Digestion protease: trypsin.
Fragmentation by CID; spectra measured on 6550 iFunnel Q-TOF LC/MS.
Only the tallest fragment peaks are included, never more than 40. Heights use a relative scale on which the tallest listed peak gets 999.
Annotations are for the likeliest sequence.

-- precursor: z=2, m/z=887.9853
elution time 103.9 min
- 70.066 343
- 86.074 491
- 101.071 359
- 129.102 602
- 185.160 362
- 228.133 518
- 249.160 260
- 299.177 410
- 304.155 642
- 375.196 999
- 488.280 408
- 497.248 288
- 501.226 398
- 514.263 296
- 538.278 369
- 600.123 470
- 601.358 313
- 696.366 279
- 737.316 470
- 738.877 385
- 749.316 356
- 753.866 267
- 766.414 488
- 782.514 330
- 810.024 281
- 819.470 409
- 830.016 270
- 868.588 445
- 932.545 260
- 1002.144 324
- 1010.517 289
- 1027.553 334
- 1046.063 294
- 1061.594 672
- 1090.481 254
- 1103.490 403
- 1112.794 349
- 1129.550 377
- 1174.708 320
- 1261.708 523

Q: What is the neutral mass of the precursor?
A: Applying (m/z − 1.00728) × 2 yields 1773.956 Da.

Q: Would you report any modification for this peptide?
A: No, none.

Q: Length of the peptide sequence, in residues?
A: It contains 16 residues.

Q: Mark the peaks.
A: 375.196: y3 +AER | 488.280: y4 +I | 601.358: y5 +I | 819.470: y7 +AF | 932.545: y8 +L | 1061.594: y9 +E | 1261.708: y11 +SL | 228.133: b2 +LN | 514.263: b5 +ASQ | 696.366: b7-H2O | 1010.517: b10-NH3 | 101.071: Imm-Q

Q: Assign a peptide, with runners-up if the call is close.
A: {"LNASQSLELAFIIAER": "firm"}

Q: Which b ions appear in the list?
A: b2 and b5.

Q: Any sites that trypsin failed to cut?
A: No missed sites.

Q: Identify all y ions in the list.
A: y3, y4, y5, y7, y8, y9 and y11.

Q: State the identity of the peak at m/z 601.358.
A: m/z 601.358 is identified as y5, representing the last 5 residues (IIAER), charge 1+.